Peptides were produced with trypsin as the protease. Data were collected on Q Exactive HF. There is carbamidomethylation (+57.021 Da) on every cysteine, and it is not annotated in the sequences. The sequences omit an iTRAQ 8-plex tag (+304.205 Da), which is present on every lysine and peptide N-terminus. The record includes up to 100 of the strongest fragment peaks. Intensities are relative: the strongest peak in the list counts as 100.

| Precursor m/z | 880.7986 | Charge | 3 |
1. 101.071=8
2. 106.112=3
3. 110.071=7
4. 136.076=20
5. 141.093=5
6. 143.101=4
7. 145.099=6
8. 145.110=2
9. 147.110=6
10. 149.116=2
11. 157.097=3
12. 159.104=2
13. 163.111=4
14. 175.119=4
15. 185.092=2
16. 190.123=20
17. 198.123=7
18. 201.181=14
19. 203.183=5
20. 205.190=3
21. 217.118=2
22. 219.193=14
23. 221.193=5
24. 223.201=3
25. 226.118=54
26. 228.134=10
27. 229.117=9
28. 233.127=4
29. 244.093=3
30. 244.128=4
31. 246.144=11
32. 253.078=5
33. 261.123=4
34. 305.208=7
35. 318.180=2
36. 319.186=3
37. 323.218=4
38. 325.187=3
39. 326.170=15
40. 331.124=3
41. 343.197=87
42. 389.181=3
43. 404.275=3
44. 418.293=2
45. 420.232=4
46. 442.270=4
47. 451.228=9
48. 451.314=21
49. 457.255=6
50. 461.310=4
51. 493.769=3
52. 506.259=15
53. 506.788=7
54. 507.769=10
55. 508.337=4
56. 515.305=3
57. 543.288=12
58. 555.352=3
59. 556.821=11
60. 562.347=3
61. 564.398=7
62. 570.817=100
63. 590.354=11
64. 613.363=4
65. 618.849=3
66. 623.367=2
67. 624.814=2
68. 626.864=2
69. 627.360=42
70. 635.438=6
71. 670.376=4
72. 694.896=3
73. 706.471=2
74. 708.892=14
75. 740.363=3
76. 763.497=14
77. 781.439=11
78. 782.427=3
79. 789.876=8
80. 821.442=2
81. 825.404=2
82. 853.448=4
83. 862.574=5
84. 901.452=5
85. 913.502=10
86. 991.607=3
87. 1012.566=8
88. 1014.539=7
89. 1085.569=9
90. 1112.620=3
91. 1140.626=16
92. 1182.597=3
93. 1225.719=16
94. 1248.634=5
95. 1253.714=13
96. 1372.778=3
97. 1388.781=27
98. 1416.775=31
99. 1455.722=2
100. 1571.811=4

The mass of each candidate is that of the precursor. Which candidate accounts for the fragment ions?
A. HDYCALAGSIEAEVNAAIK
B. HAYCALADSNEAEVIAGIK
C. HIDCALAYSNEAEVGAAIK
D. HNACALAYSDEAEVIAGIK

Candidate C: HIDCALAYSNEAEVGAAIK.

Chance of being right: 0.99
Interpreted peaks: 110.07 (imm(H)) | 136.08 (imm(Y)) | 442.27 (b(1)) | 451.23 (b(5)++) | 451.31 (y(1)) | 507.77 (b(6)++) | 543.29 (b(7)++) | 555.35 (b(2)) | 564.40 (y(2)) | 624.81 (b(8)++) | 635.44 (y(3)) | 670.38 (b(3)) | 706.47 (y(4)) | 763.50 (y(5)) | 789.88 (b(11)++) | 825.40 (b(12)++) | 862.57 (y(6)) | 901.45 (b(5)) | 991.61 (y(7)) | 1014.54 (b(6)) | 1085.57 (b(7)) | 1248.63 (b(8))